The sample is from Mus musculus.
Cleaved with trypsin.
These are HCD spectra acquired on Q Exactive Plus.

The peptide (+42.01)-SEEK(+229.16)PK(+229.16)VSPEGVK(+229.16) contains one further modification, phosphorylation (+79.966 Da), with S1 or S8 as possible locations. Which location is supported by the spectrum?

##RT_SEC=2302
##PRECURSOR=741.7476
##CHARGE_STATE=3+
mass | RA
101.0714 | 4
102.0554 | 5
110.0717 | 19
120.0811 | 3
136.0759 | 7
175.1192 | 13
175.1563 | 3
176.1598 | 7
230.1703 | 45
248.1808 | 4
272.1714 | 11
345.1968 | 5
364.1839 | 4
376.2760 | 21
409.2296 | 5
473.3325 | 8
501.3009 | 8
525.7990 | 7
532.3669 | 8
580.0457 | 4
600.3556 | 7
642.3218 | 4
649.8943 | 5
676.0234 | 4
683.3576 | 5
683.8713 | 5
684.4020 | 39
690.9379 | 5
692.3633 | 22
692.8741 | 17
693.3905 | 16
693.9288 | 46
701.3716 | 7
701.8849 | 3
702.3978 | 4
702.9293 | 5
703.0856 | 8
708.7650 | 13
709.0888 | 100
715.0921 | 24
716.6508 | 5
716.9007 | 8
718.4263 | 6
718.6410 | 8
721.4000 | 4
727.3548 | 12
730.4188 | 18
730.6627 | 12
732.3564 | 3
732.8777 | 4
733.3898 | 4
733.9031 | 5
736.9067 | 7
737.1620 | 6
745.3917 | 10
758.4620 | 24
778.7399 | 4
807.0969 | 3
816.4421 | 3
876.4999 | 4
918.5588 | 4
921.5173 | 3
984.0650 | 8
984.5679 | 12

The site is S8, that is, (+42.01)-SEEK(+229.16)PK(+229.16)VS(+79.97)PEGVK(+229.16). Modification at S8 explains b(6)++ at 600.3556, b(7)++ at 649.8943 and b(4) at 745.3917; modification at S1 does not.

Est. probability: 99%
Assigned peaks:
376.2760  y(1)
532.3669  y(3)
758.4620  y(5)
918.5588  y(10)++
745.3917  b(4)
600.3556  b(6)++
649.8943  b(7)++
733.3898  b(8)++
690.9379  y(9)-H3PO4++
684.4020  b(8)-H3PO4++
102.0554  a(1)
709.0888  p-H3PO4+++
230.1703  cleaved tag